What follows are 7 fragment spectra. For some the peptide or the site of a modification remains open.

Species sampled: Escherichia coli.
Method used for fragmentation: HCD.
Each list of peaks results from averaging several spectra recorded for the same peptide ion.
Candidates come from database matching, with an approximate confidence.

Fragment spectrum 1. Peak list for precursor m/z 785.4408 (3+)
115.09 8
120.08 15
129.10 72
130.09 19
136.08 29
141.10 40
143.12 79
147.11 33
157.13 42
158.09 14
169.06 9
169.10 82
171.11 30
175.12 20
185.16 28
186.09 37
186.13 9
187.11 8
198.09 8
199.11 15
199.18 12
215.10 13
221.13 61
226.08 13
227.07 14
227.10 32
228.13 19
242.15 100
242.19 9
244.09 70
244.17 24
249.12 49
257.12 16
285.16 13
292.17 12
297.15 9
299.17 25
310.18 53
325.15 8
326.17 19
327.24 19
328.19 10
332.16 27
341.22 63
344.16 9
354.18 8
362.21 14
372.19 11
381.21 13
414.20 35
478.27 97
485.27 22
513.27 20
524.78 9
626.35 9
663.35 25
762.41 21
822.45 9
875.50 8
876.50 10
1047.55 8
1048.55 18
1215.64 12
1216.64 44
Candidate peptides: {"AVQDVILKN[+0.9840]GALNAAIVGQPAYK": "75%", "AVQDVILKNGALN[+0.9840]AAIVGQPAYK": "25%"}
Matched peaks, assuming the first:
- 129.10: y1-H2O+
- 130.09: y1-NH3+
- 136.08: imm. Y
- 143.12: a2+
- 147.11: y1+
- 171.11: b2+
- 242.15: int GAL
- 244.09: int N[+0.9840]GA
- 257.12: int NAA
- 285.16: int VGQ
- 292.17: y2-H2O+
- 297.15: int QPA
- 299.17: b3+
- 310.18: y2+
- 328.19: int DVI
- 332.16: int PAY
- 341.22: int AIVG
- 354.18: int GQPA
- 372.19: int KN[+0.9840]GA
- 381.21: y3+
- 414.20: b4+
- 478.27: y4+
- 485.27: a5+
- 513.27: b5+
- 626.35: b6+
- 663.35: y6+
- 762.41: y7+
- 875.50: y8+

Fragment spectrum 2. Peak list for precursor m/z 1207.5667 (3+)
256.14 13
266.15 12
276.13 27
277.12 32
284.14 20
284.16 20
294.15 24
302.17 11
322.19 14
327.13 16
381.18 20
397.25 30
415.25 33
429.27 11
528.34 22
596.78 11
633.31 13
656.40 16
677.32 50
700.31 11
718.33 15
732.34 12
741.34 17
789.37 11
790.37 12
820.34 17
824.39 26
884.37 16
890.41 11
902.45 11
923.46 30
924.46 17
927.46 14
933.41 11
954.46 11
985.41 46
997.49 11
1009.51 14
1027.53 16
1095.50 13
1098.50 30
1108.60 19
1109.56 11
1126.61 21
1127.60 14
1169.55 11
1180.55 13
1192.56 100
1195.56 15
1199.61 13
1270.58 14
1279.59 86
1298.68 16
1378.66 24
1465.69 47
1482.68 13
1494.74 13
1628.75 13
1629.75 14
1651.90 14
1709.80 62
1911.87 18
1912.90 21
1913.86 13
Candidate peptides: {"DIPPPRYPEDELASEPWYSVSPGDVFPEEFR": "90%"}
Matched peaks:
- 266.15: int VSP-H2O
- 284.16: int VSP
- 322.19: y2+
- 596.78: y10++
- 633.31: int PWYSV
- 677.32: y5+
- 824.39: y6+
- 923.46: y7+
- 924.46: y7+ 13C
- 1095.50: y9+
- 1180.55: b10+
- 1192.56: y10+
- 1279.59: y11+
- 1378.66: y12+
- 1465.69: y13+
- 1628.75: y14+
- 1629.75: y14+ 13C
- 1709.80: b15+
- 1911.87: y16+
- 1912.90: y16+ 13C

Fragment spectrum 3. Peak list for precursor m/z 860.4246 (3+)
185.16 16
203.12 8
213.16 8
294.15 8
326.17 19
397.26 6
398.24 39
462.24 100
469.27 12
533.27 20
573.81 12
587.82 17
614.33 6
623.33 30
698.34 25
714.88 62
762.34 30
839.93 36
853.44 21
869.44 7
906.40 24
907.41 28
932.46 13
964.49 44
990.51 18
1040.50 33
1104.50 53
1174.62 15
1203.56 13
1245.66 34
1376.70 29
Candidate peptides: {"AVTELNQHAPLAMVGDGINDAPAM[+15.9949]K": "90%"}
Matched peaks:
- 294.15: y2+
- 398.24: y4-CH4SO+
- 462.24: y4+
- 469.27: y5-CH4SO+
- 533.27: y5+
- 587.82: b11++
- 614.33: b12-H2O++
- 623.33: b12++
- 698.34: y7-CH4SO+
- 762.34: y7+
- 932.46: y9+
- 964.49: b9+
- 1040.50: y11-CH4SO+
- 1104.50: y11+
- 1174.62: b11+
- 1203.56: y12+
- 1245.66: b12+
- 1376.70: b13+

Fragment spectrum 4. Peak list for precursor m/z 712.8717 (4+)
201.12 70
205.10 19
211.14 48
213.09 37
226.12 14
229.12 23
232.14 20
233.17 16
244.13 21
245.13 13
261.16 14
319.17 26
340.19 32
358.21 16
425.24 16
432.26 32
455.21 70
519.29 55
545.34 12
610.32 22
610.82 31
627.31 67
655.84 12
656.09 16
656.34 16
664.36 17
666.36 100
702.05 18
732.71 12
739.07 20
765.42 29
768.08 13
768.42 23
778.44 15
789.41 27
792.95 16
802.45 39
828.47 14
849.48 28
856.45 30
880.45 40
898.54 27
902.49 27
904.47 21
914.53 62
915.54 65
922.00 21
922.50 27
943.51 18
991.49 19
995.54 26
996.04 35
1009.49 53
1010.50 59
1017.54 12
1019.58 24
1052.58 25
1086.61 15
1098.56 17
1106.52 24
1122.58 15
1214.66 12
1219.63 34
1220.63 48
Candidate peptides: {"DLPDLVYM[+15.9949]TEAEKIQAIIEDIKER": "99%"}
Matched peaks:
- 201.12: a2+
- 229.12: b2+
- 432.26: y3+
- 545.34: y4+
- 655.84: y22++++
- 656.09: y22++++ 13C
- 656.34: y22++++ 13C2
- 732.71: y18+++
- 789.41: y6+
- 792.95: y13++
- 828.47: y14++
- 902.49: y7+
- 943.51: y16++
- 1086.61: y9+
- 1098.56: y18++
- 1214.66: y10+

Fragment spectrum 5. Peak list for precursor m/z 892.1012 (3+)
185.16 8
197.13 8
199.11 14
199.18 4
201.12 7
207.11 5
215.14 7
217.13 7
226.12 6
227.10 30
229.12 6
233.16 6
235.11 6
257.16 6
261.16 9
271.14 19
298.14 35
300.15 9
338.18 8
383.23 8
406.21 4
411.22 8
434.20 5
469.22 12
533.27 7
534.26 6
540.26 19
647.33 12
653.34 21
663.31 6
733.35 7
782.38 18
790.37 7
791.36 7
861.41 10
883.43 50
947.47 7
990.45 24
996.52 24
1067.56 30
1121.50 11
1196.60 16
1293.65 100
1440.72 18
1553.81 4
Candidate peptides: {"AQAYVEAGAEMLFPEAITELAMYR": "99%"}
Matched peaks:
- 197.13: int IT-H2O
- 199.11: int PE-CO
- 201.12: int VE-CO
- 207.11: int AY-CO
- 215.14: int IT
- 227.10: int PE
- 229.12: int VE
- 233.16: int LF-CO
- 235.11: int AY
- 261.16: int LF
- 271.14: b3+
- 298.14: int PEA
- 300.15: int VEA
- 338.18: y2+
- 406.21: a4+
- 411.22: int PEAI
- 434.20: b4+
- 469.22: y3+
- 533.27: b5+
- 540.26: y4+
- 647.33: y11++
- 653.34: y5+
- 733.35: b7+
- 782.38: y6+
- 790.37: b8+
- 791.36: b8+ 13C
- 861.41: b9+
- 883.43: y7+
- 990.45: b10+
- 996.52: y8+
- 1067.56: y9+
- 1121.50: b11+
- 1196.60: y10+
- 1293.65: y11+
- 1440.72: y12+
- 1553.81: y13+

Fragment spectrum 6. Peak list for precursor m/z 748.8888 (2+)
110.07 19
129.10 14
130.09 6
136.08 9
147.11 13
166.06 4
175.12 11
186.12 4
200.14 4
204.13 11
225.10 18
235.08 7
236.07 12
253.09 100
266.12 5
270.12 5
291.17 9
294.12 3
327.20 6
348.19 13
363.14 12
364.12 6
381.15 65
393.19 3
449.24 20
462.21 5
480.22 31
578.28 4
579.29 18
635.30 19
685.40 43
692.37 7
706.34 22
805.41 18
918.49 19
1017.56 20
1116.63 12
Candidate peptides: {"DHQVVIVAGETGSGK": "99%"}
Matched peaks:
- 110.07: imm. H
- 129.10: y1-H2O+
- 130.09: y1-NH3+
- 147.11: y1+
- 186.12: y2-H2O+
- 204.13: y2+
- 225.10: a2+
- 235.08: b2-H2O+
- 253.09: b2+
- 266.12: int HQ
- 291.17: y3+
- 327.20: int QVV
- 348.19: y4+
- 363.14: b3-H2O+
- 364.12: b3-NH3+
- 381.15: b3+
- 449.24: y5+
- 462.21: b4-H2O+
- 480.22: b4+
- 578.28: y6+
- 579.29: b5+
- 635.30: y7+
- 692.37: b6+
- 706.34: y8+
- 805.41: y9+
- 918.49: y10+
- 1017.56: y11+
- 1116.63: y12+

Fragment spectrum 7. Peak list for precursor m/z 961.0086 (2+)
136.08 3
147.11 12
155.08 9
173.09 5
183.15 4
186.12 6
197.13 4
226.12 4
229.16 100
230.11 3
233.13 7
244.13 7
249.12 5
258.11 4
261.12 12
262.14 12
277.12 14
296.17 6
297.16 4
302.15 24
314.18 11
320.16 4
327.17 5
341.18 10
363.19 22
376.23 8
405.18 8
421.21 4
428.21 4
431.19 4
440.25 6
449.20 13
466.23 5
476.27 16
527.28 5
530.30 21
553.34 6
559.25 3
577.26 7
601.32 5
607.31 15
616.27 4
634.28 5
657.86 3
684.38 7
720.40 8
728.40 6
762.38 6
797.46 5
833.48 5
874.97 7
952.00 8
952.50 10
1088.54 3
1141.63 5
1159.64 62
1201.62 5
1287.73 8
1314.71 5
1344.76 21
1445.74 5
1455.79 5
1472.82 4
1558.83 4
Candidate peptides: {"ATFEQGKPTQLLMLTDK": "99%"}
Matched peaks:
- 147.11: y1+
- 155.08: b2-H2O+
- 173.09: b2+
- 186.12: int GK
- 230.11: int TQ
- 244.13: y2-H2O+
- 249.12: int TF
- 258.11: int EQ
- 262.14: y2+
- 277.12: int FE
- 302.15: b3-H2O+
- 314.18: int QGK
- 320.16: b3+
- 327.17: int PTQ
- 363.19: y3+
- 405.18: int FEQ
- 421.21: a4+
- 431.19: b4-H2O+
- 440.25: int PTQL
- 449.20: b4+
- 476.27: y4+
- 553.34: int PTQLL
- 559.25: b5-H2O+
- 577.26: b5+
- 601.32: b11++
- 607.31: y5+
- 616.27: b6-H2O+
- 634.28: b6+
- 657.86: b12++
- 684.38: int PTQLLM
- 720.40: y6+
- 728.40: y13-NH3++
- 762.38: b7+
- 833.48: y7+
- 874.97: y15++
- 952.00: precursor-H2O++
- 952.50: precursor-NH3++
- 1088.54: b10+
- 1141.63: y10-H2O+
- 1159.64: y10+
- 1201.62: b11+
- 1287.73: y11+
- 1314.71: b12+
- 1344.76: y12+
- 1445.74: b13+
- 1455.79: y13-NH3+
- 1472.82: y13+
- 1558.83: b14+